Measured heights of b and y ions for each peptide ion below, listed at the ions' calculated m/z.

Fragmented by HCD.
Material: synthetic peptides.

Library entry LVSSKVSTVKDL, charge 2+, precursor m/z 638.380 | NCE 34
132.102	0.07 (y1),
213.160	1.00 (b2),
247.129	0.26 (y2),
300.192	0.18 (b3),
375.224	0.79 (y3),
387.224	0.13 (b4),
445.271	0.07 (y8^2),
474.292	0.11 (y4),
488.787	0.06 (y9^2),
515.319	0.32 (b5),
532.303	0.37 (y10^2),
572.832	0.42 (b11^2),
575.340	0.10 (y5),
581.838	0.35 (y11^2),
614.387	0.26 (b6),
662.372	0.38 (y6),
701.419	0.08 (b7),
761.440	0.28 (y7),
802.467	0.13 (b8),
889.535	0.14 (y8),
901.535	0.21 (b9),
976.567	0.15 (y9),
1029.630	0.02 (b10),
1063.599	1.00 (y10),
1144.657	0.02 (b11),
1162.668	0.10 (y11)

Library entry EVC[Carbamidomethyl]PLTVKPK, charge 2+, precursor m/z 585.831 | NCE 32
147.113	0.04 (y1),
229.118	0.17 (b2),
244.166	0.36 (y2),
286.692	0.01 (y5^2),
343.234	0.02 (y6^2),
372.261	0.23 (y3),
389.149	0.16 (b3),
391.760	0.27 (y7^2),
471.329	0.12 (y4),
471.776	0.65 (y8^2),
486.202	0.01 (b4),
572.377	0.30 (y5),
599.286	0.01 (b5),
685.461	0.13 (y6),
782.513	1.00 (y7),
799.402	0.01 (b7),
942.544	0.25 (y8)

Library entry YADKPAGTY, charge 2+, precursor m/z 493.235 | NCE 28
182.081	0.52 (y1),
235.108	0.38 (b2),
283.129	0.13 (y2),
350.135	0.05 (b3),
352.174	0.02 (b7^2),
402.698	0.07 (b8^2),
478.230	0.03 (b4),
508.240	0.33 (y5),
636.335	0.12 (y6),
646.320	0.07 (b6),
703.341	0.14 (b7),
751.362	1.00 (y7),
804.389	0.50 (b8),
822.399	0.71 (y8)